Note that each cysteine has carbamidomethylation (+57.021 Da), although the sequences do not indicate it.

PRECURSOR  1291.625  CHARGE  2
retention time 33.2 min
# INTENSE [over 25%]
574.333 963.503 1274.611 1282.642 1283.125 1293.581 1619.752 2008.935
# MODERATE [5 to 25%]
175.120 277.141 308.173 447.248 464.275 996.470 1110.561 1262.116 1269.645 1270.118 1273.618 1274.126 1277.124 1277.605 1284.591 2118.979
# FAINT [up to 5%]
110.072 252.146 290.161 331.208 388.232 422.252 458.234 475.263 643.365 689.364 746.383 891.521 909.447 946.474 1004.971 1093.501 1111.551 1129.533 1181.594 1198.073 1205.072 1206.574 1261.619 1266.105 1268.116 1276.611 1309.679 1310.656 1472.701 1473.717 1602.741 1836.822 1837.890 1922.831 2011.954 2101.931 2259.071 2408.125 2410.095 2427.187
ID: GLHRPVSTDFAQYNSYGDVSGGVR
Confidence in the match: very high, 99%
Other possibilities: nothing close
Chemical formula: C112H168N34O37 | Calculated mass: 2581.2310 Da | Cleavages seen: 17 of 23 | Observed mass: 2581.235 Da | Stretches of unproven order: G1-L2, P5-V6, S7-D9, Y13-N14, G22-V23
Explained peaks: 110.072 [immonium H] | 175.120 [y1] | 290.161 [b3-18] | 308.173 [b3] | 331.208 [y3] | 388.232 [y4] | 447.248 [b4-17] | 458.234 [y5-17] | 464.275 [b4] | 475.263 [y5] | 574.333 [y6] | 643.365 [b6-17] | 689.364 [y7] | 746.383 [y8] | 909.447 [y9] | 946.474 [b9-17] | 963.503 [b9] | 996.470 [y10] | 1004.971 [b18^2] | 1093.501 [y11-17] | 1110.561 [b10] | 1129.533 [y21-17^2] | 1181.594 [b11] | 1198.073 [y22-17^2] | 1206.574 [y22^2] | 1283.125 [precursor-17^2] | 1309.679 [b12] | 1602.741 [y15-17] | 1619.752 [y15] | 1922.831 [y18] | 2008.935 [b18] | 2101.931 [y20-17] | 2118.979 [y20] | 2408.125 [b23]

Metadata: Taxon: Homo sapiens. Fragmented by HCD.